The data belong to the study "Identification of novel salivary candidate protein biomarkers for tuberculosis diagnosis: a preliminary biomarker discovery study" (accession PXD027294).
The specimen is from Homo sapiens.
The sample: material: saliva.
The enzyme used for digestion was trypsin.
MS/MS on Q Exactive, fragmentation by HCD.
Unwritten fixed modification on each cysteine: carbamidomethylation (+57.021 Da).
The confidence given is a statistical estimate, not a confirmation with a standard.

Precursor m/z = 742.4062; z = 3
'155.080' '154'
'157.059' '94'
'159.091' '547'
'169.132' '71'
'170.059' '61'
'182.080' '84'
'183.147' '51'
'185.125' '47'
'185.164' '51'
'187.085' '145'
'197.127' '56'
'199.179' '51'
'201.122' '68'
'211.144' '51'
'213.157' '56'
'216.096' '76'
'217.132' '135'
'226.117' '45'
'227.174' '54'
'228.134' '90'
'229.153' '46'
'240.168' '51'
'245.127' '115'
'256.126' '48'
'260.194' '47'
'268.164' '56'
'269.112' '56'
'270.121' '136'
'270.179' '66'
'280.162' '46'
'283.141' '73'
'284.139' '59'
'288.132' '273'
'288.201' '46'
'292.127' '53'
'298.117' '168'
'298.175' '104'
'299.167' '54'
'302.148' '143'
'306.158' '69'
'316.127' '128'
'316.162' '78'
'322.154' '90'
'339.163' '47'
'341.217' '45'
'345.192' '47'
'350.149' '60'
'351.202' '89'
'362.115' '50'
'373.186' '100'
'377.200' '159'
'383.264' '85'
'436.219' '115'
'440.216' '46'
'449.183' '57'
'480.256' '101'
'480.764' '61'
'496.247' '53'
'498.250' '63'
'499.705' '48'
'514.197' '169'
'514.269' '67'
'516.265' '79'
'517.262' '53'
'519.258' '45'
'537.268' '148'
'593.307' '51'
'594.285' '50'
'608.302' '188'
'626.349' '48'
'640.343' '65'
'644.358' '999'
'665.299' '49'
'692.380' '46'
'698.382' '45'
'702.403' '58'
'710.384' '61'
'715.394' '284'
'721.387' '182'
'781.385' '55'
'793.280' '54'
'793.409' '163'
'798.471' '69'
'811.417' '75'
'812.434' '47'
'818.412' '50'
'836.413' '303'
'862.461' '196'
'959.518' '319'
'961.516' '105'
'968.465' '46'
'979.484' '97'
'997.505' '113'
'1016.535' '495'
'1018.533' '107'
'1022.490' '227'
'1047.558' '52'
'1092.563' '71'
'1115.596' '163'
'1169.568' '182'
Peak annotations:
- 159.09: Imm-W
- 226.12: APG internal
- 268.16: PGI internal
- 270.18: LVG internal
- 280.16: TPV-H2O internal
- 298.18: TPV internal
- 299.17: b3
- 302.15: GPF internal
- 316.16: PFA internal
- 373.19: GPFA internal
- 377.20: y3
- 480.26: y9++
- 496.25: b5-H2O
- 498.25: PGITE internal
- 514.27: b5
- 593.31: b6-H2O
- 594.29: b6-NH3
- 626.35: y6-H2O
- 644.36: y6
- 692.38: b7-H2O
- 698.38: y7-NH3
- 710.38: b7
- 715.39: y7
- 793.41: b8-H2O
- 811.42: b8
- 862.46: y8
- 959.52: y9
- 979.48: b9-H2O
- 997.51: b9
- 1016.54: y10
- 1092.56: b10-H2O
- 1115.60: y11
Suggested sequence: VAQNTPVTWLVGPFAPGITEK (confidence 99%)
Mods: none; Formula: C104H161N25O29; Precursor mass error: +3.4 ppm; Bonds covered: 12 of 20; Source protein: Perilipin-3 (PLIN3, O60664); Precursor neutral mass: 2224.197 Da; Order not shown by the fragments: V1-Q3, N4-T5, P6-V7, P16-I18, T19-K21